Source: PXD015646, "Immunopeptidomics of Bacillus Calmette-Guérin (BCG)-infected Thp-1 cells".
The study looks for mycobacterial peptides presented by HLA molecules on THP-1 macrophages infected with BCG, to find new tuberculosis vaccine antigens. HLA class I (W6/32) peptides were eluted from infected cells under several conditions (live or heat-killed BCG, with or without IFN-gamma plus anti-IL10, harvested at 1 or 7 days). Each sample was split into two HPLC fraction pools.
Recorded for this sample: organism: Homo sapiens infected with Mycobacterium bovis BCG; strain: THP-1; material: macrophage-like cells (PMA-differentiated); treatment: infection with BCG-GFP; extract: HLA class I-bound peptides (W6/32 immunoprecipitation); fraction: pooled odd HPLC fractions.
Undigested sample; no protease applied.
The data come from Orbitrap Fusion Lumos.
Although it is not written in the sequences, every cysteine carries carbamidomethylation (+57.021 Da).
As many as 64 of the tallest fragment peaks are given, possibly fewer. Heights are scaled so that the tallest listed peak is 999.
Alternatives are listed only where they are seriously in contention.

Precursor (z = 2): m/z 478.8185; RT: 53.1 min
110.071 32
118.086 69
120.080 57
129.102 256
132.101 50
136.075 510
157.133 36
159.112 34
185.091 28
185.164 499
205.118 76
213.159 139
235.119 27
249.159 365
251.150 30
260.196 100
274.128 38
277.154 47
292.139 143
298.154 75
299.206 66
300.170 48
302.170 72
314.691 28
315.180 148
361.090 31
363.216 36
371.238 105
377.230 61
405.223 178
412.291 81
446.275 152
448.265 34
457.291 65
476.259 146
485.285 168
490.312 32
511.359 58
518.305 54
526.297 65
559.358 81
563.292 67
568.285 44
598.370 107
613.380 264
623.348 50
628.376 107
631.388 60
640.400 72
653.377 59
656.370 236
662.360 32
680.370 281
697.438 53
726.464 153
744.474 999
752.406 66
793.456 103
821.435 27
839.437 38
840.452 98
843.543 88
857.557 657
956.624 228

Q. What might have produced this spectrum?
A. VLGKIWKL
Match confidence: confident

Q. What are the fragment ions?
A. 132.10 y1; 260.20 y2; 446.28 y3; 559.36 y4; 744.47 y6; 857.56 y7; 213.16 b2; 511.36 b5; 697.44 b6; 185.16 a2; 956.62 precursor; 299.21 internal-LGK; 412.29 internal-LGKI; 485.29 internal-GKIW
Another precursor seems to contribute: YLGPHIASV, charge 2, m/z 478.76; its peaks: 118.09 y1; 205.12 y2; 277.15 b2; 526.30 y5; 568.29 b5; 623.35 y6; 680.37 y7; 752.41 b7; 793.46 y8; 839.44 b8